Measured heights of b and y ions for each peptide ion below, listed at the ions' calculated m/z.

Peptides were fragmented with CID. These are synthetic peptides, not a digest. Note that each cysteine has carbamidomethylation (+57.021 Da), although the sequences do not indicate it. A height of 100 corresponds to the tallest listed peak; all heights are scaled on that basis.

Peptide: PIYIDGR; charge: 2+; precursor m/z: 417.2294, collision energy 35
<peaks>
"175.119","2" (y1+)
"211.144","23" (b2+)
"232.140","28" (y2+)
"312.161","1" (y5++)
"347.167","6" (y3+)
"368.703","1" (y6++)
"374.207","13" (b3+)
"460.251","13" (y4+)
"487.292","5" (b4+)
"602.318","19" (b5+)
"623.315","100" (y5+)
"736.399","7" (y6+)
</peaks>

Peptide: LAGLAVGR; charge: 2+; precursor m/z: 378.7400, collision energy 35
<peaks>
"175.119","12" (y1+)
"185.128","57" (b2+)
"232.140","11" (y2+)
"242.150","11" (b3+)
"286.679","2" (y6++)
"322.198","1" (y7++)
"331.209","21" (y3+)
"355.234","40" (b4+)
"402.246","68" (y4+)
"426.271","17" (b5+)
"515.330","6" (y5+)
"525.340","13" (b6+)
"572.352","100" (y6+)
"582.361","2" (b7+)
"643.389","9" (y7+)
</peaks>

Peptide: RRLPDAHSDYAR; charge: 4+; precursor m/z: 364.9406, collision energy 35
<peaks>
"157.108","6" (b2++)
"175.119","7" (y1+)
"205.113","1" (y3++)
"213.650","2" (b3++)
"246.156","10" (y2+)
"273.796","32" (y7+++)
"282.828","19" (b7+++)
"306.143","11" (y5++)
"311.839","13" (b8+++)
"319.690","100" (b5++)
"344.490","43" (y9+++)
"350.181","45" (b9+++)
"355.209","9" (b6++)
"374.672","3" (y6++)
"404.535","2" (b10+++)
"409.219","48" (y3+)
"410.191","39" (y7++)
"423.738","60" (b7++)
"428.214","4" (b11+++)
"434.218","2" (y11+++)
"467.254","5" (b8++)
"467.704","2" (y8++)
"516.231","6" (y9++)
"524.246","13" (y4+)
"524.768","8" (b9++)
"611.278","11" (y5+)
</peaks>

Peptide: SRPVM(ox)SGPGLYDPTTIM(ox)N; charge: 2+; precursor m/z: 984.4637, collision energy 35
<peaks>
"280.096","2" (y2+)
"393.180","5" (y3+)
"440.262","3" (b4+)
"494.228","5" (y4+)
"499.758","2" (b10++)
"581.290","1" (b11++)
"587.297","6" (b5+)
"638.803","1" (b12++)
"674.329","8" (b6+)
"692.328","61" (y6+)
"731.350","11" (b7+)
"788.377","5" (b15++)
"807.355","20" (y7+)
"828.403","2" (b8+)
"844.919","22" (b16++)
"885.425","5" (b9+)
"918.437","73" (b17++)
"940.948","17" (y17++)
"970.419","11" (y8+)
"998.509","21" (b10+)
"1083.503","4" (y9+)
"1140.524","2" (y10+)
"1161.572","45" (b11+)
"1237.577","9" (y11+)
"1276.599","100" (b12+)
"1294.598","4" (y12+)
"1373.652","3" (b13+)
"1381.630","3" (y13+)
"1474.699","13" (b14+)
"1528.666","4" (y14+)
"1575.747","7" (b15+)
"1688.831","33" (b16+)
"1724.787","11" (y16+)
</peaks>

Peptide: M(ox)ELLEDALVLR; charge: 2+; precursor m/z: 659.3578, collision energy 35
<peaks>
"277.085","29" (b2+)
"288.203","22" (y2+)
"387.271","31" (y3+)
"390.169","82" (b3+)
"464.777","1" (y8++)
"500.355","19" (y4+)
"503.253","27" (b4+)
"521.319","1" (y9++)
"571.393","23" (y5+)
"585.840","1" (y10++)
"632.296","18" (b5+)
"686.420","46" (y6+)
"747.323","9" (b6+)
"815.462","100" (y7+)
"818.360","8" (b7+)
"928.546","98" (y8+)
"931.444","15" (b8+)
"1030.513","16" (b9+)
"1041.630","44" (y9+)
"1143.597","7" (b10+)
"1170.673","3" (y10+)
</peaks>

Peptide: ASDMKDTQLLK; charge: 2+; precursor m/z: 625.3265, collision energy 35
<peaks>
"274.103","20" (b3+)
"359.211","1" (y6++)
"373.281","1" (y3+)
"375.160","4" (b7++)
"405.144","4" (b4+)
"423.258","4" (y7++)
"439.190","1" (b8++)
"488.778","84" (y8++)
"495.732","3" (b9++)
"501.340","20" (y4+)
"533.239","2" (b5+)
"546.292","100" (y9++)
"589.808","77" (y10++)
"602.387","4" (y5+)
"717.414","2" (y6+)
"749.313","6" (b7+)
"845.509","68" (y7+)
"877.372","1" (b8+)
"976.550","31" (y8+)
"990.456","2" (b9+)
"1091.577","20" (y9+)
"1103.540","5" (b10+)
"1178.609","1" (y10+)
</peaks>

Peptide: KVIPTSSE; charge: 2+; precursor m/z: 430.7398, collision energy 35
<peaks>
"148.060","2" (y1+)
"228.171","2" (b2+)
"235.092","3" (y2+)
"322.124","2" (y3+)
"341.255","77" (b3+)
"423.172","2" (y4+)
"520.225","100" (y5+)
"539.355","2" (b5+)
"626.387","4" (b6+)
"633.309","4" (y6+)
"713.419","7" (b7+)
</peaks>

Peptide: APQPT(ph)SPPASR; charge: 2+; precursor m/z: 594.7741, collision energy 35
<peaks>
"175.119","1" (y1+)
"262.151","2" (y2+)
"297.156","5" (b3+)
"307.666","1" (y6++)
"394.208","1" (b4+)
"398.173","2" (y7++)
"430.241","4" (y4+)
"446.700","4" (y8++)
"510.729","100" (y9++)
"527.294","22" (y5+)
"559.255","9" (y10++)
"575.223","4" (b5+)
"614.326","19" (y6+)
"662.255","3" (b6+)
"759.307","2" (b7+)
"795.340","11" (y7+)
"892.392","18" (y8+)
"1020.451","1" (y9+)
</peaks>

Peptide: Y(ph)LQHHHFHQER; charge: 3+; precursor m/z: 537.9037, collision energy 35
<peaks>
"175.119","13" (y1+)
"285.143","24" (y4++)
"304.162","5" (y2+)
"357.121","17" (b2+)
"358.677","24" (y5++)
"380.152","7" (b5++)
"427.207","55" (y6++)
"432.220","31" (y3+)
"448.682","35" (b6++)
"485.180","19" (b3+)
"495.736","100" (y7++)
"522.216","62" (b7++)
"564.266","79" (y8++)
"569.279","64" (y4+)
"590.745","23" (b8++)
"622.238","17" (b4+)
"628.295","10" (y9++)
"654.775","9" (b9++)
"684.837","10" (y10++)
"716.347","42" (y5+)
"719.296","59" (b10++)
"759.297","37" (b5+)
"853.406","10" (y6+)
"896.356","14" (b6+)
"990.465","3" (y7+)
"1043.425","2" (b7+)
</peaks>

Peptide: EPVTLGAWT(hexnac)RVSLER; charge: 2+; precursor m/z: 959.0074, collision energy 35
<peaks>
"504.278","2" (y4+)
"603.346","1" (y5+)
"689.360","1" (y10++)
"796.426","2" (y12++)
"845.960","3" (y13++)
"894.486","100" (y14++)
"1158.568","2" (b9+)
"1613.853","2" (b13+)
"1742.896","7" (b14+)
</peaks>

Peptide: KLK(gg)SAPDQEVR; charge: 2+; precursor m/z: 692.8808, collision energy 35
<peaks>
"242.186","3" (b2+)
"274.187","35" (y2+)
"370.227","2" (b6++)
"372.188","30" (y6++)
"403.230","4" (y3+)
"407.706","3" (y7++)
"484.324","26" (b3+)
"491.769","6" (b8++)
"531.289","89" (y4+)
"556.291","3" (b9++)
"571.356","14" (b4+)
"572.291","41" (y9++)
"605.825","2" (b10++)
"628.833","59" (y10++)
"642.393","35" (b5+)
"646.315","24" (y5+)
"739.446","2" (b6+)
"743.368","75" (y6+)
"814.405","33" (y7+)
"854.473","52" (b7+)
"901.437","100" (y8+)
"982.532","4" (b8+)
"1111.574","31" (b9+)
"1143.575","20" (y9+)
"1210.643","28" (b10+)
"1256.659","11" (y10+)
</peaks>